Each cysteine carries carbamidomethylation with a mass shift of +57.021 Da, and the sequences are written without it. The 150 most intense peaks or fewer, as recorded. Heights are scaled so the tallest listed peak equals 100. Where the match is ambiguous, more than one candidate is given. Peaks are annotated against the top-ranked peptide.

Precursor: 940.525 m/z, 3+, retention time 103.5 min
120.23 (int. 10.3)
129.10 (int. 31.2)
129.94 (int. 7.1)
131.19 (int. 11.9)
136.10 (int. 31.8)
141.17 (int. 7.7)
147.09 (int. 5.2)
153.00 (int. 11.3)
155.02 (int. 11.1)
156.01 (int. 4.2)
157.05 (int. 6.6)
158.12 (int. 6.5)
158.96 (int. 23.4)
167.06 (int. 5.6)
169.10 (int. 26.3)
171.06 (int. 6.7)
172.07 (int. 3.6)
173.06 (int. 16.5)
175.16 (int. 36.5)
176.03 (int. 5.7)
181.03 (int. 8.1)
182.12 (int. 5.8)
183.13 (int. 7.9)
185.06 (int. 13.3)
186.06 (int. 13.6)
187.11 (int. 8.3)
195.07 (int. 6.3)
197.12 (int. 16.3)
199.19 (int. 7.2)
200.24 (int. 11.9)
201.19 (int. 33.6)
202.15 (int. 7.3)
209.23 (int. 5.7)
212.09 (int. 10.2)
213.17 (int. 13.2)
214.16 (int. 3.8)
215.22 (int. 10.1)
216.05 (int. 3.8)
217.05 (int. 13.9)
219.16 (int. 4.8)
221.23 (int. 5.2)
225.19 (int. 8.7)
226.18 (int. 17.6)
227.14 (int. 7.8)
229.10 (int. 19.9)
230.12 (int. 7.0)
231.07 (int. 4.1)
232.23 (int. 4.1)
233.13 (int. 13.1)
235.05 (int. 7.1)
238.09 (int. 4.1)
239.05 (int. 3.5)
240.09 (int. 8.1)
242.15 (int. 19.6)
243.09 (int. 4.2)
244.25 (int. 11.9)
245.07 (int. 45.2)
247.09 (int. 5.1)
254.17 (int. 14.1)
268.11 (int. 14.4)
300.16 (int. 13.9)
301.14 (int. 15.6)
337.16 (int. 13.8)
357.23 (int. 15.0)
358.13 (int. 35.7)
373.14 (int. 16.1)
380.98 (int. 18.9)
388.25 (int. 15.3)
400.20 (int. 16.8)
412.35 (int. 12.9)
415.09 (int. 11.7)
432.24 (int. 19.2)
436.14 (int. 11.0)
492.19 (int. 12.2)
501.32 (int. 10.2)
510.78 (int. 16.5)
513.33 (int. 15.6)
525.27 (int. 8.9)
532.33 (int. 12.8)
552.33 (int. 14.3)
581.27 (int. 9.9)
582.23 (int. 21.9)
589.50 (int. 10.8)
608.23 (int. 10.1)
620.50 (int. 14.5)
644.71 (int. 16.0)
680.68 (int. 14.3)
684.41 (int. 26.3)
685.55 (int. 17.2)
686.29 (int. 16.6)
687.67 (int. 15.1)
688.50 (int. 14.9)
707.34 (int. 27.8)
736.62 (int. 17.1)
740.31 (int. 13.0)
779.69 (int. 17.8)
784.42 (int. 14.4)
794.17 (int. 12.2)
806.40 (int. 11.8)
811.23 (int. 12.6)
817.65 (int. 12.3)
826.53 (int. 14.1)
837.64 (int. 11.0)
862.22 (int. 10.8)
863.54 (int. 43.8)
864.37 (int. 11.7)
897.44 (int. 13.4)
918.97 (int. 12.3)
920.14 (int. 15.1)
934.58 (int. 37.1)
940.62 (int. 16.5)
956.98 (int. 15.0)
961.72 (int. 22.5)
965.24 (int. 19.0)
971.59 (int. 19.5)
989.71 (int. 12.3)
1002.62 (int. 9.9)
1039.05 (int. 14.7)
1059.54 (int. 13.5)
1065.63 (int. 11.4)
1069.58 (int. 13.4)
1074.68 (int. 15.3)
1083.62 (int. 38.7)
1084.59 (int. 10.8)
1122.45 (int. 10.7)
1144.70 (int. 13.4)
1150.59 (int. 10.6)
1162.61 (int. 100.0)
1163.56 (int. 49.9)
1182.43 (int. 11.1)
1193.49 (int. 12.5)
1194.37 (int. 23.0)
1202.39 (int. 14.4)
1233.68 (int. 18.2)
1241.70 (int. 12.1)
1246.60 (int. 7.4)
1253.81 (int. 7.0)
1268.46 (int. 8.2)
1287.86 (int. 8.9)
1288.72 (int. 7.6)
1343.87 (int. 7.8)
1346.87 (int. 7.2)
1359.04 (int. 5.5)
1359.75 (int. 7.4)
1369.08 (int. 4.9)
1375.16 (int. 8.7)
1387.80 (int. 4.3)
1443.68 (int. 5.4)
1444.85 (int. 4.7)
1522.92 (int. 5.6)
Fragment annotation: 120.23 is imm F, 141.17 is b2-18, 157.05 is y1-18, 175.16 is y1, 254.17 is b3-18, 400.20 is b4, 432.24 is y8(2+), 492.19 is y4, 513.33 is b5, 552.33 is b6-18, 707.34 is y6, 794.17 is b16(2+), 806.40 is y7, 863.54 is y8, 864.37 is y8 13C, 934.58 is y9, 1065.63 is y10, 1074.68 is b11-17, 1162.61 is y11, 1163.56 is y11 13C, 1233.68 is y12, 1346.87 is y13
Likeliest peptide: SALQIGSIALHSPVVLAPMAGVTNVAFR, near certain, 99%
Intensity explained: 24%
Bond coverage: 12 of 27
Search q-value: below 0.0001
Source protein: tRNA-dihydrouridine synthase (MSMEG_5774, A0R4B5)
Residues: 11-38
Protein's organism: Mycolicibacterium smegmatis
Stretches of unproven order: S1-Q4, G6-V15, T23-N24, V25-F27

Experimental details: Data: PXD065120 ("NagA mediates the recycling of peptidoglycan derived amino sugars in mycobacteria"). The sample analysed here came from Mycolicibacterium smegmatis. Conditions of this sample: material: whole cells; medium: Middlebrook 7H9; time: mid-exponential phase (OD600 0.8); genotype: wild type. Digest: trypsin. Tandem mass spectra were obtained on Orbitrap Fusion. Fragment m/z values are accurate only to about 0.5.